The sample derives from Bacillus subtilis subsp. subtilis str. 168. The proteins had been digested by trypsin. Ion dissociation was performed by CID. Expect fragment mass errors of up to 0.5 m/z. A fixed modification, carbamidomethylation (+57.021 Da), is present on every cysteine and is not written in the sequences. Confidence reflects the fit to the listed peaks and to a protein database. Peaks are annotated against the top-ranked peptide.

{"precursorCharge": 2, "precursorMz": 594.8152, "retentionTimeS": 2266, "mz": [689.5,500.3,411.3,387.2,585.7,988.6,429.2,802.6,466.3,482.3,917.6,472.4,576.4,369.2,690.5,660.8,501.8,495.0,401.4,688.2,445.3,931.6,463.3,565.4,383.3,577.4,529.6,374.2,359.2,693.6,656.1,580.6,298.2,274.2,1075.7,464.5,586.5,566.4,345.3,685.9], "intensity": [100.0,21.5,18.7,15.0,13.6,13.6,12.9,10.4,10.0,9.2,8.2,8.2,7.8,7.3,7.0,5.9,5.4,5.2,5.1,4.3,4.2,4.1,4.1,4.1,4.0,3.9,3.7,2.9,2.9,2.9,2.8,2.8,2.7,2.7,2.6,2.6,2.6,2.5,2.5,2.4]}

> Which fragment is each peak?
374.2 y3 +QAR | 445.3 y4 +A | 689.5 y6 +PF | 345.3 y6(2+) | 802.6 y7 +L | 917.6 y8 +D | 988.6 y9 +A | 495.0 y9(2+) | 1075.7 y10 +S | 387.2 b4 | 500.3 b5 +L | 369.2 b4-H2O | 482.3 b5-H2O | 359.2 a4 | 472.4 a5 | 585.7 p-H2O(2+) | 690.5 y6 isotope

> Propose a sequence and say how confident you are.
  ISADLPFAQAR | probable, 90%

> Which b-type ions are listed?
b4 and b5.

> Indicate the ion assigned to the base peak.
m/z 689.5 = y6; the last 6 residues (PFAQAR), charge 1+.

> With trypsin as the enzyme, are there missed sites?
None were missed.

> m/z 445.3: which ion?
The peak at m/z 445.3 belongs to y4, i.e. the last 4 residues (AQAR), charge 1+.